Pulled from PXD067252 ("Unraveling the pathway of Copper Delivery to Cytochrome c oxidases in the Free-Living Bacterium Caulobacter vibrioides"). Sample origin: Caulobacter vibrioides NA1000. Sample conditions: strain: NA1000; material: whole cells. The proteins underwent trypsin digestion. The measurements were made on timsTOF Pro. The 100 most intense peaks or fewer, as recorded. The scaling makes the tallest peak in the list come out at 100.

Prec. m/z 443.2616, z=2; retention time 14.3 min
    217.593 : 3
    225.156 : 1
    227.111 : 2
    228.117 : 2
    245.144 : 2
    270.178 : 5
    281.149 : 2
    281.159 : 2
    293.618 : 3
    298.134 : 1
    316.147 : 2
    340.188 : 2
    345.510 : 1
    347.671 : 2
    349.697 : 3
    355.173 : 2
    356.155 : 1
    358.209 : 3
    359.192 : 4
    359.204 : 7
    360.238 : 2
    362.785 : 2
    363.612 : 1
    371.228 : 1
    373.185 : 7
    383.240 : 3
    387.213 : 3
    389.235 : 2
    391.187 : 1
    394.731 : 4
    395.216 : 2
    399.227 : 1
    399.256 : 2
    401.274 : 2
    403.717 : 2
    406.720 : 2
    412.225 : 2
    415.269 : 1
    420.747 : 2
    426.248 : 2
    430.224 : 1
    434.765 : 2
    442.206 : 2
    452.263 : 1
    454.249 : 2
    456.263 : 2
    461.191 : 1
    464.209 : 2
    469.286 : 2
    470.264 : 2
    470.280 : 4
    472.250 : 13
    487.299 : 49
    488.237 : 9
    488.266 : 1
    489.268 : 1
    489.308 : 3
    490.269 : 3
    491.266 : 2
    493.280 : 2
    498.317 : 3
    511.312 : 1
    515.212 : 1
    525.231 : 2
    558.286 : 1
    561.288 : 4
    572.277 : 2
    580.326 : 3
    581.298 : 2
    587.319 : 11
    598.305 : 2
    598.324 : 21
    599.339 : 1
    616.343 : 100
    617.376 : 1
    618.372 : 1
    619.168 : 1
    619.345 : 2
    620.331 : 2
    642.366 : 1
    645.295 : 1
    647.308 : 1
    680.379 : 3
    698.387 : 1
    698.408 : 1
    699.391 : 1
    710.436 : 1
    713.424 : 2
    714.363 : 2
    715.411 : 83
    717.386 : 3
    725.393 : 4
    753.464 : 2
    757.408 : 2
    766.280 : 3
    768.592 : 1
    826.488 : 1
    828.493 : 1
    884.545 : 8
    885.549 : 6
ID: GLVESRPK (confidence 0.99)
Modifications: none
Formula: C38H68N12O12
Theoretical neutral mass: 884.5080 Da
Precursor mass error: +0.8 ppm
Source protein: GntR-family transcriptional regulator (CCNA_01487, A0A0H3C875)
Position in protein: 74-81
Organism: Caulobacter vibrioides
Order not shown by the fragments: S5-R6, P7-K8
Fragment ions: 487.299 = y4, 616.343 = y5, 715.411 = y6, 358.209 = y6²⁺, 828.493 = y7, 270.178 = b3, 399.227 = b4, 642.366 = b6, 383.240 = y3-NH3, 469.286 = y4-H2O, 470.280 = y4-NH3, 598.324 = y5-H2O, 698.387 = y6-NH3, 349.697 = y6-NH3²⁺, 371.228 = a4, 355.173 = ESR-H2O internal, 373.185 = ESR internal, 472.250 = VESR internal